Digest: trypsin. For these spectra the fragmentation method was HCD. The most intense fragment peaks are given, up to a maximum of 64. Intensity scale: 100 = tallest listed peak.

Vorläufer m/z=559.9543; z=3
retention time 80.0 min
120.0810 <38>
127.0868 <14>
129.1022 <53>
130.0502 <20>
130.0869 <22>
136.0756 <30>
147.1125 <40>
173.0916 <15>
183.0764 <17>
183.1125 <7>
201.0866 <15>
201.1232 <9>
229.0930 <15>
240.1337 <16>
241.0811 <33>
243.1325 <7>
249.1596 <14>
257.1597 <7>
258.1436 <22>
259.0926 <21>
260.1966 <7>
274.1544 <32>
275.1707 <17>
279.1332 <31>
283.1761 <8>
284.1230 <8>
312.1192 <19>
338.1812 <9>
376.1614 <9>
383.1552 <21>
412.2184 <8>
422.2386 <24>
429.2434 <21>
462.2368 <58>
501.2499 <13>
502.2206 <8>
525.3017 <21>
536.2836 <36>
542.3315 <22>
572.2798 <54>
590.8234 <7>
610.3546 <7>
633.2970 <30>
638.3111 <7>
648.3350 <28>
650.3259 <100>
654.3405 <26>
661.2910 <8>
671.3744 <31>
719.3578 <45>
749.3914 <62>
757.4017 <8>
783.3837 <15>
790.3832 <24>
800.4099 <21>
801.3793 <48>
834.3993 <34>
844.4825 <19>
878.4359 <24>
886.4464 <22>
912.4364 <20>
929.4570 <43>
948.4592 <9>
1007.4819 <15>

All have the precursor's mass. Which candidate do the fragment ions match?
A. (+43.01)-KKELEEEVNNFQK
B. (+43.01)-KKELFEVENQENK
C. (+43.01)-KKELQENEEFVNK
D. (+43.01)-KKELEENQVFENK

Choice A ((+43.01)-KKELEEEVNNFQK). Matched b and y ions: 13 for A, 3 for B, 3 for C and 7 for D.

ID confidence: very high
Marked peaks: 120.0810 imm(F); 129.1022 y1-H2O+; 130.0869 y1-NH3+; 147.1125 y1+; 229.0930 int NN; 241.0811 int EE-H2O; 243.1325 int EL; 257.1597 y2-H2O+; 258.1436 y2-NH3+; 259.0926 int EE; 275.1707 y2+; 283.1761 b2-NH3+; 376.1614 int NNF; 412.2184 b3-NH3+; 422.2386 y3+; 429.2434 b3+; 525.3017 b4-NH3+; 536.2836 y4+; 542.3315 b4+; 633.2970 y5-NH3+; 650.3259 y5+; 654.3405 b5-NH3+; 671.3744 b5+; 749.3914 y6+; 783.3837 b6-NH3+; 800.4099 b6+; 878.4359 y7+; 912.4364 b7-NH3+; 929.4570 b7+; 1007.4819 y8+